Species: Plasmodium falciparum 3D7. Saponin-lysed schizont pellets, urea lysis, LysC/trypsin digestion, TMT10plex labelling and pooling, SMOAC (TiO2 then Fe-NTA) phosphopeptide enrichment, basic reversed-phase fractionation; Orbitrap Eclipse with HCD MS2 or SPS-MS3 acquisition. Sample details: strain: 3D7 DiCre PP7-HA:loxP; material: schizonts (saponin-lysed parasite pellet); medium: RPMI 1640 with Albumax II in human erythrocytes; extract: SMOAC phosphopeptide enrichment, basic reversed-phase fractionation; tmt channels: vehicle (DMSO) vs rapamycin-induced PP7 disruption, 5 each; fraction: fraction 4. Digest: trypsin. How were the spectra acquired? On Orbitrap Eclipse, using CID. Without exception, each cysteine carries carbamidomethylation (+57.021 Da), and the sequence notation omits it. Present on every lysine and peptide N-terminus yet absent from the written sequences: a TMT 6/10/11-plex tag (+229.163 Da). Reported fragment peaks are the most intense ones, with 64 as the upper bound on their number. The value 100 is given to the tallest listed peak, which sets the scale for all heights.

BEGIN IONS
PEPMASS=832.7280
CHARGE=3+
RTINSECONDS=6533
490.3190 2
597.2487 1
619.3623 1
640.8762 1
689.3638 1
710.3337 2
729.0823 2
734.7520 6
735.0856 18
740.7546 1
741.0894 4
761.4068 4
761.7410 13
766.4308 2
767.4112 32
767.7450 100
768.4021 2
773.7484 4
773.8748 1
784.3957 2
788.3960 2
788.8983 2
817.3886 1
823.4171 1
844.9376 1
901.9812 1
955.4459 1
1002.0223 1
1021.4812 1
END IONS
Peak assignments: 490.3190 [y2], 597.2487 [b3], 619.3623 [y3], 689.3638 [y7^2], 710.3337 [b4], 766.4308 [y4], 788.3960 [y9-98^2], 788.8983 [y9-98^2 iso1], 823.4171 [b5], 844.9376 [y10-98^2], 1021.4812 [b7-98]
Assignment: S[+79.9663]AEILS[+79.9663]ESKS[+79.9663]FENK
Assignment confidence: 0.45
Close rivals: S[+79.9663]AEILS[+79.9663]ES[+79.9663]KSFENK (0.40)
The site of the modification is ambiguous.
Source protein: Uncharacterized protein (PF3D7_0932000, C0H583); Location: 30-43; Taxon: Plasmodium falciparum; Precursor neutral mass: 2495.162 Da